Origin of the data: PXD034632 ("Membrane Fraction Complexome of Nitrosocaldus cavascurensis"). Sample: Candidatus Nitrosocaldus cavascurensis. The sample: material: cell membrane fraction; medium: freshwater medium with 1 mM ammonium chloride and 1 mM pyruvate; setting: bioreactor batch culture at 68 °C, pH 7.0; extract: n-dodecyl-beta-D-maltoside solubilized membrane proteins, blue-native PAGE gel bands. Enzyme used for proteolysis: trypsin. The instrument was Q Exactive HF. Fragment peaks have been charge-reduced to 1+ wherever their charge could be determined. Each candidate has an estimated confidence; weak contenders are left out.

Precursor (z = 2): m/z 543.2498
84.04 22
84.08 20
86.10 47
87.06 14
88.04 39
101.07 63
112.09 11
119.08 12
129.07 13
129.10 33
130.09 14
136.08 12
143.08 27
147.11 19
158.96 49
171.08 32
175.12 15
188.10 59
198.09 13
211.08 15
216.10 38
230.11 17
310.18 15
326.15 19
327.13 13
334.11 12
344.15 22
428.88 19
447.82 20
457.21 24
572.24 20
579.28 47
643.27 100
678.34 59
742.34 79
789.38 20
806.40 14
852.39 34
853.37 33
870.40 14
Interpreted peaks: y1 +K (147.11), y2 +Y (310.18), y3 +M(+15.99) (457.21), y4 +D (572.24), y5 +A (643.27), y6 +V (742.34), y7 +Q (870.40), b2 +NT (216.10), b3 +Q (344.15), y1-H2O (129.10), y1-NH3 (130.09), y5-CH4SO (579.28), y6-CH4SO (678.34), y7-CH4SO (806.40), y7-H2O (852.39), y7-NH3 (853.37), b2-H2O (198.09), b3-H2O (326.15), b3-NH3 (327.13), a1 (87.06), a2 (188.10), int. TQ (230.11), int. ADM(+15.99) (334.11), immonium Q-NH3 (84.04), immonium K-NH3 (84.08), immonium D (88.04), immonium Q (101.07), immonium Y (136.08)
Rank 1: NTQVADM(+15.99)YK
Confidence: almost certain
PTMs: oxidation on M7
Explained intensity: 76%
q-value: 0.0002
Taxon: Candidatus Nitrosocaldus